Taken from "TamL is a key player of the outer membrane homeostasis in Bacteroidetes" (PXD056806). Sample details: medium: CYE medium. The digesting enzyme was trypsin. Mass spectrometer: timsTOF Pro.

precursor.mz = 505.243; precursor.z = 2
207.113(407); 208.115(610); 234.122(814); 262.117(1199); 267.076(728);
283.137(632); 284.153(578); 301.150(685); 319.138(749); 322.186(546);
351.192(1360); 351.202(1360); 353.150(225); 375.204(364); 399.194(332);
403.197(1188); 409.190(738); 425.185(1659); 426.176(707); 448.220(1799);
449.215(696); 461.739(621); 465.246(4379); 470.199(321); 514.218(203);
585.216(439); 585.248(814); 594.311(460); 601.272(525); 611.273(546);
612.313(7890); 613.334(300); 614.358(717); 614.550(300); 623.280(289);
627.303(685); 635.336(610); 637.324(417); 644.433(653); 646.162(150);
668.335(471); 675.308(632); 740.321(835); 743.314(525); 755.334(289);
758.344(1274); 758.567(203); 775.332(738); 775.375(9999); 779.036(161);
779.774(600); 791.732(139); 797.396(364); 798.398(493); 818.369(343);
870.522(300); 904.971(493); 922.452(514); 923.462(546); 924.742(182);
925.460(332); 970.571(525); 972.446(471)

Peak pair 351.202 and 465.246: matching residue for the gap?
gap=114.044; residue=asparagine (N); residue mass=114.043

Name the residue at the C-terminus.
Lysine (K).

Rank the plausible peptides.
SFYFNFGK [confident, 99%]

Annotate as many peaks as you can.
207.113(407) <a2>; 208.115(610) <n/a>; 234.122(814) <int. FN-CO>; 262.117(1199) <int. FN>; 267.076(728) <n/a>;
283.137(632) <n/a>; 284.153(578) <n/a>; 301.150(685) <n/a>; 319.138(749) <int. NFG>; 322.186(546) <n/a>;
351.192(1360) <n/a>; 351.202(1360) <y3>; 353.150(225) <n/a>; 375.204(364) <n/a>; 399.194(332) <n/a>;
403.197(1188) <n/a>; 409.190(738) <int. FNF>; 425.185(1659) <n/a>; 426.176(707) <n/a>; 448.220(1799) <y4-NH3>;
449.215(696) <n/a>; 461.739(621) <n/a>; 465.246(4379) <y4>; 470.199(321) <n/a>; 514.218(203) <n/a>;
585.216(439) <n/a>; 585.248(814) <n/a>; 594.311(460) <n/a>; 601.272(525) <n/a>; 611.273(546) <n/a>;
612.313(7890) <y5>; 613.334(300) <n/a>; 614.358(717) <n/a>; 614.550(300) <n/a>; 623.280(289) <n/a>;
627.303(685) <n/a>; 635.336(610) <n/a>; 637.324(417) <n/a>; 644.433(653) <n/a>; 646.162(150) <n/a>;
668.335(471) <n/a>; 675.308(632) <n/a>; 740.321(835) <n/a>; 743.314(525) <n/a>; 755.334(289) <n/a>;
758.344(1274) <y6-NH3>; 758.567(203) <n/a>; 775.332(738) <n/a>; 775.375(9999) <y6>; 779.036(161) <n/a>;
779.774(600) <n/a>; 791.732(139) <n/a>; 797.396(364) <n/a>; 798.398(493) <n/a>; 818.369(343) <n/a>;
870.522(300) <n/a>; 904.971(493) <n/a>; 922.452(514) <y7>; 923.462(546) <y7 iso1>; 924.742(182) <n/a>;
925.460(332) <n/a>; 970.571(525) <n/a>; 972.446(471) <n/a>

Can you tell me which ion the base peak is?
The peak at m/z 775.375 is the ion y6, which here means the last 6 residues (YFNFGK), charge 1+.

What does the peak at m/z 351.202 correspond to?
m/z 351.202: y3, the last 3 residues (FGK), charge 1+.

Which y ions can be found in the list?
y3, y4, y5, y6 and y7.